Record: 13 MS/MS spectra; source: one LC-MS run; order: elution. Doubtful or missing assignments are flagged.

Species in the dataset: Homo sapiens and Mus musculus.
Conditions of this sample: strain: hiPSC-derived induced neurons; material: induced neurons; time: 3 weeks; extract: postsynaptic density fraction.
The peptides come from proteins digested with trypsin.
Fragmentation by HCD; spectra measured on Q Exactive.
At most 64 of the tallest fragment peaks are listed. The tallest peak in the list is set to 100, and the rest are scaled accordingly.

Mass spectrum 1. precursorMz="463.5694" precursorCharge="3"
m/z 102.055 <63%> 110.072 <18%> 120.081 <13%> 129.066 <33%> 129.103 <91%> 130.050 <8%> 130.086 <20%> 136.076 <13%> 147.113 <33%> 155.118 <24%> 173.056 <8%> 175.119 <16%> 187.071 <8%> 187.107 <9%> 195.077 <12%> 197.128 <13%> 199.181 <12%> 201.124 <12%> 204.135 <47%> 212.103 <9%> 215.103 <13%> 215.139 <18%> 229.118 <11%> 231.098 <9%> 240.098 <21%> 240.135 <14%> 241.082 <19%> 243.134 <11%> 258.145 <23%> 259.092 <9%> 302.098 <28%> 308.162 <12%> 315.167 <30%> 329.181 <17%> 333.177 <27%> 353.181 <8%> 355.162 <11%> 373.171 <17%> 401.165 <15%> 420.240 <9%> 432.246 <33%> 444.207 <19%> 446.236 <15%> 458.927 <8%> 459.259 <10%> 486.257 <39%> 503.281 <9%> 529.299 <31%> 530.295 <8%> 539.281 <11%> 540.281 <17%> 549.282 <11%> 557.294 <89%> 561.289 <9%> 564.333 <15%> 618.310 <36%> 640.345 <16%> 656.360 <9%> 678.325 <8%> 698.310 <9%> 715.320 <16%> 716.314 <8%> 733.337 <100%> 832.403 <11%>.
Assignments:
102.055 → immonium E
129.103 → y1-H2O
130.086 → y1-NH3
147.113 → y1
173.056 → int(N[Deamidated]G)
187.071 → int(GE)
187.107 → y2-NH3
201.124 → int(DI-CO)
204.135 → y2
215.103 → int(VN[Deamidated])
229.118 → int(DI)
240.135 → b2-H2O
258.145 → b2
302.098 → int(N[Deamidated]GE)
315.167 → y3-H2O
333.177 → y3
355.162 → b3-H2O
373.171 → b3
401.165 → int(VN[Deamidated]GE)
432.246 → y4
486.257 → b4
529.299 → a5
539.281 → b5-H2O
557.294 → b5
561.289 → y5
618.310 → y6
656.360 → b6
715.320 → y7-H2O
716.314 → y7-NH3
733.337 → y7
832.403 → y8
Assignment: KEDIAVN[Deamidated]GEVEGK
Match probability: 99%
Other contenders: none
Calculated monoisotopic mass: 1387.6831 Da
Bond coverage: 11 of 12
Taxon: Homo sapiens
Measured neutral mass: 1387.686 Da

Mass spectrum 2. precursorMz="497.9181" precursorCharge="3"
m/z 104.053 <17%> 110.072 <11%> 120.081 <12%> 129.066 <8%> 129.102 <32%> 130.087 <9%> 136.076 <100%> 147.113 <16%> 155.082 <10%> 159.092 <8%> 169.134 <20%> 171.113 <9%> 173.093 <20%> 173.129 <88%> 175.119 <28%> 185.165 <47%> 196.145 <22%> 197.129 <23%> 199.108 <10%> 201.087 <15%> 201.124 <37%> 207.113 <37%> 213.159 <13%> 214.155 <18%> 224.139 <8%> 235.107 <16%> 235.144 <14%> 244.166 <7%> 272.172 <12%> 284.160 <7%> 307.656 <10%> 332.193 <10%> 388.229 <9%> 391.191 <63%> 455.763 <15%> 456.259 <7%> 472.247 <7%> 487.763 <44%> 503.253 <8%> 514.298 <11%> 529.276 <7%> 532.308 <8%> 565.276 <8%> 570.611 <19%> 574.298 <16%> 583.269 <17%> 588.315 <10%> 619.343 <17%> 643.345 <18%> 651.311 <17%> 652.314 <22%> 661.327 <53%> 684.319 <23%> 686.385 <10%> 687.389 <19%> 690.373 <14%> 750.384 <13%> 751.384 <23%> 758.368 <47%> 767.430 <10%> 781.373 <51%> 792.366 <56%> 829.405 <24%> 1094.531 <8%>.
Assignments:
129.102 → y1-H2O
130.087 → y1-NH3
147.113 → y1
173.093 → a2
201.087 → b2
332.193 → y3
514.298 → y5-H2O
532.308 → y5
619.343 → y6
690.373 → y7
1094.531 → y11
Assignment: AEPVSSTEASSLGQK via the M+1 peak
Match probability: 90%
Other contenders: none
Calculated monoisotopic mass: 1489.7260 Da
Bond coverage: 7 of 14
Taxon: Homo sapiens
Measured neutral mass: 1490.732 Da (M+1 peak)

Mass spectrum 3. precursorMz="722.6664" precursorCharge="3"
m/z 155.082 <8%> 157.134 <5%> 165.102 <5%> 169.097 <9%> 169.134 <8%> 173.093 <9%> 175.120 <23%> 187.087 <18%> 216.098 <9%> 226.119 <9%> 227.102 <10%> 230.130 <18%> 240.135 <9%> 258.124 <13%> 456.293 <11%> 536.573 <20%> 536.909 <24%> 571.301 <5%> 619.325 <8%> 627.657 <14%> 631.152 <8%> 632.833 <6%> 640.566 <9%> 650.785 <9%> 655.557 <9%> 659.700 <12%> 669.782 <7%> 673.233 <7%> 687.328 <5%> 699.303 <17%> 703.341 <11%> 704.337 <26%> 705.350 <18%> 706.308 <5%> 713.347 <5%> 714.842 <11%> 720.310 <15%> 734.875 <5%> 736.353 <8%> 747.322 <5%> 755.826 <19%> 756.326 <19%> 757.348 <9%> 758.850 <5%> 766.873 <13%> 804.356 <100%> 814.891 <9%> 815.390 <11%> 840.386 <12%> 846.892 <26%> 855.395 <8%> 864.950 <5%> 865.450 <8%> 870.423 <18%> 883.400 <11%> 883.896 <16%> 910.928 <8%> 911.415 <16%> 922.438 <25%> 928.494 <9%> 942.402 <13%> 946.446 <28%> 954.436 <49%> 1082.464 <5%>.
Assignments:
175.120 → y1
230.130 → a2
258.124 → b2
619.325 → y5
714.842 → y12-NH3^2+
734.875 → y13-CH4SO^2+
766.873 → y13^2+
814.891 → y14-CH4SO^2+
815.390 → y14-CH4SO^2+ 13C
846.892 → y14^2+
910.928 → y15^2+
922.438 → y16-CH4SO^2+
954.436 → y16^2+
Assignment: AWSQC[Carbamidomethyl]STEEVPRDM[Oxidation]VPTR via the M+1 peak
Match probability: 90%
Other contenders: none
Calculated monoisotopic mass: 2163.9677 Da
Bond coverage: 6 of 17
Taxon: Homo sapiens
Measured neutral mass: 2164.977 Da (M+1 peak)

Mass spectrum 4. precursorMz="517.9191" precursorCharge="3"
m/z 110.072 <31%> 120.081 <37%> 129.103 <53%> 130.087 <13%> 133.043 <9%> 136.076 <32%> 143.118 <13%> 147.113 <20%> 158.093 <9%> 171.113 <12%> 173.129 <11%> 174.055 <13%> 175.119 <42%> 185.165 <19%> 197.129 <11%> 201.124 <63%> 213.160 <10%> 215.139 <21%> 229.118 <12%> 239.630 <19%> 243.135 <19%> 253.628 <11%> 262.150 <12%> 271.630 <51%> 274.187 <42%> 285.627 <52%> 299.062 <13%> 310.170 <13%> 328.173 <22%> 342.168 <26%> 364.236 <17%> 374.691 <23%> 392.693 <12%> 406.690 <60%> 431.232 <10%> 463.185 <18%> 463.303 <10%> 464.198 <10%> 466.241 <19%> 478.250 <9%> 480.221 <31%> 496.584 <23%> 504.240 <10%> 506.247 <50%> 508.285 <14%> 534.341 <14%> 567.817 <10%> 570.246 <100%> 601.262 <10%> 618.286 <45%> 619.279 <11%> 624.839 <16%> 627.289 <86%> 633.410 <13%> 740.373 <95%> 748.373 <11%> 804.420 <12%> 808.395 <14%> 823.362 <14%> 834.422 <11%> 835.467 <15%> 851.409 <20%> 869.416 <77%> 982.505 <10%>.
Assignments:
110.072 → immonium H
120.081 → immonium F
158.093 → y1-NH3
175.119 → y1
215.139 → int(LE-CO)
243.135 → int(LE)
262.150 → y2
285.627 → b4^2+
342.168 → b5^2+
406.690 → b6^2+
480.221 → y3
496.584 → precursor-CH4SO^3+
506.247 → b4-CH4SO
570.246 → b4
627.289 → y4
740.373 → y5
748.373 → b6-CH4SO
851.409 → y6-H2O
869.416 → y6
982.505 → y7
Assignment: M[Oxidation]REHLELFW[Dioxidation]SR
Match probability: 90%
Other contenders: none
Calculated monoisotopic mass: 1550.7300 Da
Bond coverage: 7 of 10
Measured neutral mass: 1550.735 Da

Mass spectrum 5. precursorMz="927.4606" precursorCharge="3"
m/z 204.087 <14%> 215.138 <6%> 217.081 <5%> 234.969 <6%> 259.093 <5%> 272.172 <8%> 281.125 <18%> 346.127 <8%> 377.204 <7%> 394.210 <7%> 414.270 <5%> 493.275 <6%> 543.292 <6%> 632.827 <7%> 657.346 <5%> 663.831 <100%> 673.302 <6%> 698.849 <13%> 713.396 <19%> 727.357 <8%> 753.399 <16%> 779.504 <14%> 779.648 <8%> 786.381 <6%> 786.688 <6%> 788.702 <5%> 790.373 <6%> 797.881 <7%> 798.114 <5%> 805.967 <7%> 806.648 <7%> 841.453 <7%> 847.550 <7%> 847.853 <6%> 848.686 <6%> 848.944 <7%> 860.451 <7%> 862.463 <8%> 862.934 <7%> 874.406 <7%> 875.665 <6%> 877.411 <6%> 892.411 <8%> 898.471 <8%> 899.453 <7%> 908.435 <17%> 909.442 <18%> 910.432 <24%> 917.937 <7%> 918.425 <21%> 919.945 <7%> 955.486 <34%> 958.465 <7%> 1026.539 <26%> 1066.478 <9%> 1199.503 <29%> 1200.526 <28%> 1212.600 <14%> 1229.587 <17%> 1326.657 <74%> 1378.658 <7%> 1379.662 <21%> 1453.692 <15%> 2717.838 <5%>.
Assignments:
272.172 → y2
543.292 → y5
698.849 → y16^2+
713.396 → y7
727.357 → y17^2+
841.453 → y9
898.471 → y10
955.486 → y11
1026.539 → y12
1212.600 → y14
1378.658 → y16-H2O
1379.662 → y16-NH3
1453.692 → y17
Assignment: IKSMFLQM[Oxidation]GTTAGPSGEAGGGAGLAEAPR via the M+2 peak
Match probability: 35%
Other contenders: IKSM[Oxidation]FLQMGTTAGPSGEAGGGAGLAEAPR via the M+2 peak (prob. 30%); IKSM[Oxidation]FLQ[Deamidated]MGTTAGPSGEAGGGAGLAEAPR via the M+1 peak (prob. 25%)
Taxon: Homo sapiens
Measured neutral mass: 2779.360 Da (M+2 peak)

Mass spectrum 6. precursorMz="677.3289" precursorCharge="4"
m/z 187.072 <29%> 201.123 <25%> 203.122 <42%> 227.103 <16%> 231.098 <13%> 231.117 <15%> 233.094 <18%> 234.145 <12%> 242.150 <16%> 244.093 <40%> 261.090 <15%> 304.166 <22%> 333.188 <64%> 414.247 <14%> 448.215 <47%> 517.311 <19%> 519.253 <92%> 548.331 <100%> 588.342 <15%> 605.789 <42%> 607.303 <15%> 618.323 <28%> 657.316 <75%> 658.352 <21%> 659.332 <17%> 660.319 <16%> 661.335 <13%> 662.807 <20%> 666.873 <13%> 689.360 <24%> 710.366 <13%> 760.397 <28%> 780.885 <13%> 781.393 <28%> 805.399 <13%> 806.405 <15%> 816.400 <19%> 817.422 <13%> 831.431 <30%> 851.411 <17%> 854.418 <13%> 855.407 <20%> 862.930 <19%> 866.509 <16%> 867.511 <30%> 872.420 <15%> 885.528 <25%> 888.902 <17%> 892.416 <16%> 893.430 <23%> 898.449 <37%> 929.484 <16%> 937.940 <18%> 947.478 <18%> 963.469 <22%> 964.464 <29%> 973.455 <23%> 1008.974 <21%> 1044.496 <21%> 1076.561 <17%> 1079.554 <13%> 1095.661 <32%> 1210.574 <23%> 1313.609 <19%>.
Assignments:
242.150 → int(AAV)
244.093 → int(ADG)
333.188 → y3
448.215 → y4
519.253 → y5
618.323 → y6
689.360 → y7
760.397 → y8
816.400 → b8
831.431 → y9
872.420 → b16^2+
888.902 → y17^2+
929.484 → b9
937.940 → b17^2+
964.464 → b18-H2O^2+
973.455 → b18^2+
1008.974 → b19^2+
1044.496 → b20^2+
Assignment: AATEVSKELSESQVHM[Oxidation]MAAAVADGTR via the M+1 peak
Match probability: 70%
Other contenders: AATEVSKELSESQVHMM[Oxidation]AAAVADGTR via the M+1 peak (prob. 20%)
Taxon: Homo sapiens
Measured neutral mass: 2705.286 Da (M+1 peak)

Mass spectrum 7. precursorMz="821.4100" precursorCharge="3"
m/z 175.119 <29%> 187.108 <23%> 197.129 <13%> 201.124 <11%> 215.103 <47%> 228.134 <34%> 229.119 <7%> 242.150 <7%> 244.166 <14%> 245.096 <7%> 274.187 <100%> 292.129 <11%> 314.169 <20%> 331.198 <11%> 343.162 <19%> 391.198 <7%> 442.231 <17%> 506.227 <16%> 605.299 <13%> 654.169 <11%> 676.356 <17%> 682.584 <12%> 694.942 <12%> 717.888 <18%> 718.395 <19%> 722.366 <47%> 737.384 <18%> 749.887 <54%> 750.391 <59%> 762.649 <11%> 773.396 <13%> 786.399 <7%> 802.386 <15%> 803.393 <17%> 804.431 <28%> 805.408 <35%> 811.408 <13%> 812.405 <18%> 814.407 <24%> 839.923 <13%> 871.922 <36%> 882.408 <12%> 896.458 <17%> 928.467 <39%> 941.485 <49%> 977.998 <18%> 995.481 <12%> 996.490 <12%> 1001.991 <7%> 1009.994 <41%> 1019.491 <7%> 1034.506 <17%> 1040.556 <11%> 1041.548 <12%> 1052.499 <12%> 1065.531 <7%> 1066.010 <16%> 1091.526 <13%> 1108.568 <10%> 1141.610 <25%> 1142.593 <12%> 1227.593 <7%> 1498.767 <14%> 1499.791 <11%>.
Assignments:
175.119 → y1
187.108 → a2
201.124 → int(TV)
215.103 → b2
228.134 → int(VQ)
229.119 → int(LD)
245.096 → int(PM[Oxidation])
274.187 → y2
292.129 → int(QY)
314.169 → b3
343.162 → int(DVQ)
391.198 → int(VQY)
442.231 → b4
506.227 → int(DVQY)
605.299 → b5
676.356 → y6
717.888 → y13-CH4SO^2+
718.395 → y13-CH4SO^2+ 13C
749.887 → y13^2+
750.391 → y13^2+ 13C
786.399 → y7-H2O
804.431 → y7
805.408 → y14-H2O^2+
814.407 → y14^2+
839.923 → y15-CH4SO^2+
871.922 → y15^2+
928.467 → y16^2+
941.485 → y8
977.998 → y17-CH4SO^2+
1009.994 → y17^2+
1040.556 → y9
1065.531 → y18-NH3^2+
1141.610 → y10
1498.767 → y13
Assignment: VDVQYLDEPM[Oxidation]LTVHQTVSDVR via the M+2 peak
Match probability: 99%
Other contenders: none
Calculated monoisotopic mass: 2459.2002 Da
Bond coverage: 14 of 20
Taxon: Homo sapiens
Measured neutral mass: 2461.208 Da (M+2 peak)

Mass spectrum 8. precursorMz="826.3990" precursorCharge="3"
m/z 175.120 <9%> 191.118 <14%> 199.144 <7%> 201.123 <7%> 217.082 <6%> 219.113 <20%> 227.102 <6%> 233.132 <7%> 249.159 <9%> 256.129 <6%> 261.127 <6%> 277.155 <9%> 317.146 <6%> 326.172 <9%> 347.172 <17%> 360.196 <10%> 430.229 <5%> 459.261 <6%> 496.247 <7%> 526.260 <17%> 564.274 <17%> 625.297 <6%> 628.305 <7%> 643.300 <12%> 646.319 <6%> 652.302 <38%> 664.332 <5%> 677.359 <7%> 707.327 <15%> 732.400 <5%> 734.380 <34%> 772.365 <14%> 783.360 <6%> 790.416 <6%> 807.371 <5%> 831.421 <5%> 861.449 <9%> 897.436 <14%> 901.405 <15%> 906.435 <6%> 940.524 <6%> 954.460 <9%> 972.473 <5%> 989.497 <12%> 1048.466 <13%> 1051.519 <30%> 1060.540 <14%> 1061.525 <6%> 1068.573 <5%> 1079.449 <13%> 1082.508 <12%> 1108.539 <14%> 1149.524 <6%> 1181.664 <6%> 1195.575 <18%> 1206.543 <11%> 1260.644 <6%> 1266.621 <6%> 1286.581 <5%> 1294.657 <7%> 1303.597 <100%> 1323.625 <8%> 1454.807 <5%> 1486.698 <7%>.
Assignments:
175.120 → y1
317.146 → b4
326.172 → int(PEV)
430.229 → b5
526.260 → y10^2+
564.274 → y5
625.297 → y13-NH3^2+
646.319 → b7-H2O
664.332 → b7
677.359 → y6
734.380 → y7
897.436 → y8
906.435 → y18^2+
954.460 → y9
989.497 → b10
1051.519 → y10
1108.539 → y11
1195.575 → y12
1266.621 → y13
1323.625 → y14
1486.698 → y15
Assignment: STGALYAPEVYGASGPGYGISQSSR via the M+2 peak
Match probability: 99%
Other contenders: none
Calculated monoisotopic mass: 2474.1714 Da
Bond coverage: 15 of 24
Taxon: Homo sapiens
Measured neutral mass: 2476.175 Da (M+2 peak)

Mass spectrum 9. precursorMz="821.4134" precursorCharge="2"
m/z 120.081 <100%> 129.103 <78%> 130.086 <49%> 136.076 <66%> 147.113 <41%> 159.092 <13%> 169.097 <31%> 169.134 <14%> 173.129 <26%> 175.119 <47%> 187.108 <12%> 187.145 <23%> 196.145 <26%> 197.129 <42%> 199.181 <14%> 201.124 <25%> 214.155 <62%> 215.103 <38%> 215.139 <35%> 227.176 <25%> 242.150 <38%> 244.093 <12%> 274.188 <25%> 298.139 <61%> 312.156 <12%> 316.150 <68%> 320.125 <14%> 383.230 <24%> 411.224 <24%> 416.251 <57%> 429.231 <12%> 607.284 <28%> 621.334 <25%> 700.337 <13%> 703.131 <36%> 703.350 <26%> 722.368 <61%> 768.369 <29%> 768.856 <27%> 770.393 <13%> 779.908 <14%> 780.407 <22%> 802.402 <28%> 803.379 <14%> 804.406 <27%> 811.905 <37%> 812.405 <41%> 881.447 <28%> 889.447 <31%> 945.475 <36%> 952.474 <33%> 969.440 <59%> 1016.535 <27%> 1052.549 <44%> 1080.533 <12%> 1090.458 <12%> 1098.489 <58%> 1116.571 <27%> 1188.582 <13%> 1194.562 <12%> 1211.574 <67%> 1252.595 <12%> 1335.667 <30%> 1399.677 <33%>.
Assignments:
120.081 → immonium F
214.155 → a2
242.150 → b2
320.125 → int(FGD)
621.334 → y5
700.337 → y12^2+
768.369 → y6
811.905 → precursor-H2O^2+
812.405 → precursor-NH3^2+
881.447 → y7
952.474 → y8
1080.533 → y9
1252.595 → y11
1335.667 → y12-CH4SO
1399.677 → y12
Assignment: QIFGDQALM[Oxidation]RPTTF via the M+1 peak
Match probability: 80%
Other contenders: none
Measured neutral mass: 1640.812 Da (M+1 peak)

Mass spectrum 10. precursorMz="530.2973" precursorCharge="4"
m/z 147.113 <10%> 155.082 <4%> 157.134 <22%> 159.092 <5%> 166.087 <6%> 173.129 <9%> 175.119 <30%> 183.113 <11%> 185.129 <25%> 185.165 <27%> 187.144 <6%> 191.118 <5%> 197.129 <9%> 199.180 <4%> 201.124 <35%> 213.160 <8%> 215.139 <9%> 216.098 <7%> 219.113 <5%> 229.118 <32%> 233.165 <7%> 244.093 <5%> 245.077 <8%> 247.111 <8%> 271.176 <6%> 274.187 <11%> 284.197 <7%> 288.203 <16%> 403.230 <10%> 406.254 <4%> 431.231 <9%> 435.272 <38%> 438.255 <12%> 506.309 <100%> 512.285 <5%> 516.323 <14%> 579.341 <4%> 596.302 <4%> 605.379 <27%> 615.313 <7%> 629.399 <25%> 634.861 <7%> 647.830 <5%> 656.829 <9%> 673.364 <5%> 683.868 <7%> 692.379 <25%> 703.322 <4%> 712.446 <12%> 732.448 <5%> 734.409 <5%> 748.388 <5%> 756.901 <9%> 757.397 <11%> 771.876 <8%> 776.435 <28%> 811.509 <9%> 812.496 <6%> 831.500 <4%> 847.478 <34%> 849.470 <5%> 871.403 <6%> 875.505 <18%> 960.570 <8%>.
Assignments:
175.119 → y1
191.118 → int(AF-CO)
201.124 → a2
216.098 → int(QS)
219.113 → int(AF)
229.118 → b2
244.093 → int(QD)
245.077 → int(DE)
271.176 → y2-NH3
288.203 → y2
435.272 → y3
506.309 → y4
605.379 → y5
634.861 → b11^2+
673.364 → y17^3+
683.868 → b12-NH3^2+
692.379 → b12^2+
748.388 → b13-NH3^2+
756.901 → b13^2+
757.397 → b13^2+ 13C
812.496 → b7
Assignment: VELDKKVQSLQDEVAFLR via the M+1 peak
Match probability: 99%
Other contenders: none
Calculated monoisotopic mass: 2116.1528 Da
Bond coverage: 10 of 17
Measured neutral mass: 2117.160 Da (M+1 peak)

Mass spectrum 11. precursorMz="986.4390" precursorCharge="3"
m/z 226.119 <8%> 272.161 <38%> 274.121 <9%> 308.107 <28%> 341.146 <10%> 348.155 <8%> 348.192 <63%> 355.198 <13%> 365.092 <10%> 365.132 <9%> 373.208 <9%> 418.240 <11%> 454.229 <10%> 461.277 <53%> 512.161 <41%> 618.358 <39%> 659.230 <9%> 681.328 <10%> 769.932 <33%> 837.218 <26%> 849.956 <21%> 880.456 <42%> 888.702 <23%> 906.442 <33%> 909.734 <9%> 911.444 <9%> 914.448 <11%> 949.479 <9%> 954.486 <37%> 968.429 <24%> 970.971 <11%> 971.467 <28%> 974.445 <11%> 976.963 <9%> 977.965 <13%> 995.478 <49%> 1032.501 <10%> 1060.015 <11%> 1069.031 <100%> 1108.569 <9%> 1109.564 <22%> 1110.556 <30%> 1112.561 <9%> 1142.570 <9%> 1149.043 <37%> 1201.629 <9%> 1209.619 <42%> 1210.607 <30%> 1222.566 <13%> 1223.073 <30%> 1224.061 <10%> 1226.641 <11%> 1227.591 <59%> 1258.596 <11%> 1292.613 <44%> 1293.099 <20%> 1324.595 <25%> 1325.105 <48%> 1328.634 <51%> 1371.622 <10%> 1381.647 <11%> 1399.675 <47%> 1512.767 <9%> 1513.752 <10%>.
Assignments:
308.107 → b2
365.132 → b3
418.240 → y4
512.161 → b4
618.358 → y6
659.230 → b5
880.456 → y8
906.442 → y17^2+
970.971 → y18^2+
971.467 → y18^2+ 13C
995.478 → y9
1060.015 → y20-H2O^2+
1069.031 → y20^2+
1108.569 → y10
1109.564 → y10 13C
1149.043 → y21^2+
1209.619 → y11
1222.566 → y22^2+
1223.073 → y22^2+ 13C
1292.613 → y24-CH4SO^2+
1324.595 → y24^2+
1325.105 → y24^2+ 13C
Assignment: FC[Carbamidomethyl]GM[Oxidation]FC[Carbamidomethyl]PVEGSSENKTIDFDSLSVGR via the M+2 peak
Match probability: 99%
Other contenders: none
Calculated monoisotopic mass: 2954.2885 Da
Bond coverage: 13 of 25
Taxon: Mus musculus
Measured neutral mass: 2956.295 Da (M+2 peak)

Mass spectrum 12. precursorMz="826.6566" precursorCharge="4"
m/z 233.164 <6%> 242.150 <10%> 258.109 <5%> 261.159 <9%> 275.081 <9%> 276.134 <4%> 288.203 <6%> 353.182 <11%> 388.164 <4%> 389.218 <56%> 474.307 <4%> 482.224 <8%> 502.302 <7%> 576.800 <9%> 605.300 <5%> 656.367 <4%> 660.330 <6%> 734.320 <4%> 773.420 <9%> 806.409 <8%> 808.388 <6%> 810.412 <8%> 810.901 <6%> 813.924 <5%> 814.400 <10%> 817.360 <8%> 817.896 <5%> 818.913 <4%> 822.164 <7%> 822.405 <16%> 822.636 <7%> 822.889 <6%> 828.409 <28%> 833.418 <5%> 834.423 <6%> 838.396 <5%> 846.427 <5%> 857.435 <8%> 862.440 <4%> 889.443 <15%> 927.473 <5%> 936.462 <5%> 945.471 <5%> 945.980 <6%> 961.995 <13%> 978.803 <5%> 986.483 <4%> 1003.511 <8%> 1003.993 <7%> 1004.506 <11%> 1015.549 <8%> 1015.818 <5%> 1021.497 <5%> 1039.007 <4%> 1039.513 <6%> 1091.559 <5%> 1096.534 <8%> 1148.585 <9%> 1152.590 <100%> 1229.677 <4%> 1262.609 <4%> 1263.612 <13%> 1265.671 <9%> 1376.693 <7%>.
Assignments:
242.150 → b2
288.203 → y2
353.182 → b3-NH3
482.224 → b4-NH3
605.300 → b10-H2O^2+
660.330 → y5
773.420 → y6
810.412 → y13^2+
822.164 → precursor-H2O^4+
822.405 → precursor-NH3^4+
838.396 → b7-H2O
889.443 → y15^2+
945.980 → y16^2+
978.803 → y25^3+
1003.511 → y17^2+
1015.549 → y8
1021.497 → y26^3+
1039.007 → y18^2+
1039.513 → y18^2+ 13C
1096.534 → y19^2+
1229.677 → y10
Assignment: QLQELEDKQN[Deamidated]ADISAM[Oxidation]QDTINKLENELR
Match probability: 70%
Other contenders: QLQELEDKQ[Deamidated]NADISAM[Oxidation]QDTINKLENELR (prob. 5%)
Measured neutral mass: 3302.597 Da

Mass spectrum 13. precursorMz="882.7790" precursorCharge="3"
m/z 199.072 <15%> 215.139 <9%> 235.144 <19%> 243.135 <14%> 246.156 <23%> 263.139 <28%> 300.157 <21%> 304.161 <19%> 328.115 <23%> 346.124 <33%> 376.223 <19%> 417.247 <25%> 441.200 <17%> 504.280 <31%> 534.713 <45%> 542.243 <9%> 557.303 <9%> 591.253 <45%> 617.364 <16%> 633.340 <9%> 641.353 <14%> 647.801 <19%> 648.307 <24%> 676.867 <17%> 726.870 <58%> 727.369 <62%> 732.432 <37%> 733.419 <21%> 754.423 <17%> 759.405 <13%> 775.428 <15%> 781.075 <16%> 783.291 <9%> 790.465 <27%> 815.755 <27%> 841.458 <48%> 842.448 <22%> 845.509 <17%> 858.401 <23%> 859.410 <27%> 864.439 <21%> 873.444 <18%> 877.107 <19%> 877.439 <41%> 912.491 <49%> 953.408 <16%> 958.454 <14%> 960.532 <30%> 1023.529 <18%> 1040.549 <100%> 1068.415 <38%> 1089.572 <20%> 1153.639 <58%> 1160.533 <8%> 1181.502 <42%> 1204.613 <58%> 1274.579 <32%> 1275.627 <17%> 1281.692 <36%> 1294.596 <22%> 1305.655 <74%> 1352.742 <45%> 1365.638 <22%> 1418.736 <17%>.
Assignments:
215.139 → int(IT)
300.157 → int(EVA)
304.161 → y2
504.280 → y4
534.713 → b9^2+
591.253 → b10^2+
617.364 → y5
641.353 → y11^2+
647.801 → b11^2+
648.307 → b11^2+ 13C
676.867 → y12^2+
733.419 → y13^2+
754.423 → y6
783.291 → b6
815.755 → y21^3+
841.458 → y7
859.410 → b15-NH3^2+
877.107 → precursor-NH3^3+
877.439 → precursor-NH3^3+ 13C
912.491 → y8
953.408 → b8
1023.529 → y9-NH3
1040.549 → y9
1068.415 → b9
1153.639 → y10
1181.502 → b10
1281.692 → y11
1294.596 → b11
1352.742 → y12
1365.638 → b12
Assignment: SNH[Carbamidomethyl]EEEVADLLAQIQASHITVER
Match probability: 60%
Other contenders: none
Measured neutral mass: 2645.315 Da